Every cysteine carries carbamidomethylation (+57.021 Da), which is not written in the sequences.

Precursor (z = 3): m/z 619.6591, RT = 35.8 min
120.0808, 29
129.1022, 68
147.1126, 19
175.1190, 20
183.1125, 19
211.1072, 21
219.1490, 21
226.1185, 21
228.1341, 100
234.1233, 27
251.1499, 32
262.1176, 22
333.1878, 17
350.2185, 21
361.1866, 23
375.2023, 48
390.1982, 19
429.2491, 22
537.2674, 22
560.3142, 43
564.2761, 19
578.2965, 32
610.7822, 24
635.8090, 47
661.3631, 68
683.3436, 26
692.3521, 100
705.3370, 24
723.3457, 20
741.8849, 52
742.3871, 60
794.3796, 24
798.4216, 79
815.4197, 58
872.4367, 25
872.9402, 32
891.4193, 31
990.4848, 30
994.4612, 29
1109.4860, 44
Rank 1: INFVIDNN(deam)KHTGAVSAR
Confidence in the match: low, 55%
Other possibilities: INFVIDN(deam)NKHTGAVSAR, low, 45%
The site of the modification is ambiguous.
Protein: Cold shock domain-containing protein E1 (CSDE1, O75534) | Protein's organism: Homo sapiens | Measured neutral mass: 1855.955 Da
Fragment assignments for the first candidate: 120.0808 imm(F) | 175.1190 y1 | 211.1072 b2-NH3 | 228.1341 b2 | 234.1233 int NF-CO | 262.1176 int NF | 333.1878 y3 | 361.1866 int NFV | 375.2023 b3 | 560.3142 y6 | 578.2965 y11++ | 635.8090 y12++ | 661.3631 y7 | 683.3436 y13-H2O++ | 692.3521 y13++ | 741.8849 y14++ | 742.3871 y14++ iso1 | 798.4216 y8 | 815.4197 y15++ | 872.4367 y16++ | 872.9402 y16++ iso1

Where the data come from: The sample originates from Homo sapiens. Digestion protease: trypsin. Fragmentation used: HCD.